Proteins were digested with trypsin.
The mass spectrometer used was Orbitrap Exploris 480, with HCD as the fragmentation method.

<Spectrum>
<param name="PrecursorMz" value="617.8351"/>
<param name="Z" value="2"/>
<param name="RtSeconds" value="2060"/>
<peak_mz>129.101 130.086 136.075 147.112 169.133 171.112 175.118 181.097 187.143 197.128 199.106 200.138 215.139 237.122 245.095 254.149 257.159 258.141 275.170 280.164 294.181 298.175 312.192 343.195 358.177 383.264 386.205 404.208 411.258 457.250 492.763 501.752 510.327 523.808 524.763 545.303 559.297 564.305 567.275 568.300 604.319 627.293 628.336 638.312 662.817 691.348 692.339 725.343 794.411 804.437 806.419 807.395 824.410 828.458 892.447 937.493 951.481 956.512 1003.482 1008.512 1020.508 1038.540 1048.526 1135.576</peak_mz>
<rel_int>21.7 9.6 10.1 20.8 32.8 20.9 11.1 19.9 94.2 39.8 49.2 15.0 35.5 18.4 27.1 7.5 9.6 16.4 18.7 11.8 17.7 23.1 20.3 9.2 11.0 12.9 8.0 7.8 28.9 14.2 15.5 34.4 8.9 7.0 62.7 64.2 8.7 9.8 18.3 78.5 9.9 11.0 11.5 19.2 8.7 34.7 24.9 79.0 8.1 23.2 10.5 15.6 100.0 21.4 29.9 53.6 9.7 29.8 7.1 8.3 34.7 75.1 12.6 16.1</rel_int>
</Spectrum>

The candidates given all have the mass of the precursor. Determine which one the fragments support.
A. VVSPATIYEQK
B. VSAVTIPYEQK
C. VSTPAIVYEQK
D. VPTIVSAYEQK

Answer: D
Per candidate, the matched b and y ions number 5 for A, 6 for B, 5 for C and 14 for D.

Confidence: firm, 99%
Peaks accounted for: 147.112: y1 +K, 275.170: y2 +Q, 404.208: y3 +E, 567.275: y4 +Y, 638.312: y5 +A, 725.343: y6 +S, 824.410: y7 +V, 937.493: y8 +I, 1038.540: y9 +T, 568.300: y10++ +P, 197.128: b2 +VP, 298.175: b3 +T, 411.258: b4 +I, 510.327: b5 +V, 129.101: y1-H2O, 130.086: y1-NH3, 257.159: y2-H2O, 258.141: y2-NH3, 386.205: y3-H2O, 559.297: y10-H2O++, 280.164: b3-H2O, 169.133: a2, 383.264: a4, 171.112: int. PT-CO, 181.097: int. PT-H2O, 187.143: int. TI-CO, 199.106: int. PT, 215.139: int. TI, 294.181: int. PTI-H2O, 312.192: int. PTI, 136.075: imm. Y